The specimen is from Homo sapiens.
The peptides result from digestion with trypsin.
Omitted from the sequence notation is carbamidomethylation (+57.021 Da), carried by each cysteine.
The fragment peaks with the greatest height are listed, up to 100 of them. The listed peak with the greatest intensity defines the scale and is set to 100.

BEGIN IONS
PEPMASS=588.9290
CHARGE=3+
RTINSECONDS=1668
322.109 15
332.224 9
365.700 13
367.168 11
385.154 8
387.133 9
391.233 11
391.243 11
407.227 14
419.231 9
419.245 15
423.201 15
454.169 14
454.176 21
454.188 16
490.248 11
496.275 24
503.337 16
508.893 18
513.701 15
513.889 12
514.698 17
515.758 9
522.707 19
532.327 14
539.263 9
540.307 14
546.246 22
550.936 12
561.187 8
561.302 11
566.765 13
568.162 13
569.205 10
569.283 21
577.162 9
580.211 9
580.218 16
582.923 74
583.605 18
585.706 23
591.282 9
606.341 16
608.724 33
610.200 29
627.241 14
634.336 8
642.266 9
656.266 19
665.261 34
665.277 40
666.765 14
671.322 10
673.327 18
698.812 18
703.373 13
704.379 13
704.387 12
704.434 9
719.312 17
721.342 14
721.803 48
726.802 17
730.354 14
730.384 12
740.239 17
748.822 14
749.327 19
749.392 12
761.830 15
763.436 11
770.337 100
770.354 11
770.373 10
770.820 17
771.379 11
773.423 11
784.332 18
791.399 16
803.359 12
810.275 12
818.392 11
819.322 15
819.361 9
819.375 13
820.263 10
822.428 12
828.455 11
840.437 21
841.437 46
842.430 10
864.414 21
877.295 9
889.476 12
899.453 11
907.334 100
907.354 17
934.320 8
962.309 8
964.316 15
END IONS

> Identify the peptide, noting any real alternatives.
QPPLLGDHPAEY(ph)GGPH
Certainty: 99%

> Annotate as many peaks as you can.
| m/z | ion |
|---|---|
| 367.17 | y4 |
| 419.23 | b4-NH3 |
| 423.20 | internal LGDH |
| 454.17 | y8²⁺ |
| 496.28 | internal PLLGD |
| 513.70 | y9-H2O²⁺ |
| 513.89 | y14³⁺ |
| 522.71 | y9²⁺ |
| 569.28 | b11-H2O²⁺ |
| 580.21 | y10²⁺ |
| 582.92 | prec-H2O³⁺ |
| 608.72 | y11²⁺ |
| 610.20 | y5 |
| 656.27 | y12-H2O²⁺ |
| 665.26 | y12²⁺ |
| 703.37 | b7-H2O |
| 719.31 | b13-H2O²⁺ |
| 721.80 | y13²⁺ |
| 770.34 | y14²⁺ |
| 810.28 | y7 |
| 840.44 | b8-H2O |
| 907.33 | y8 |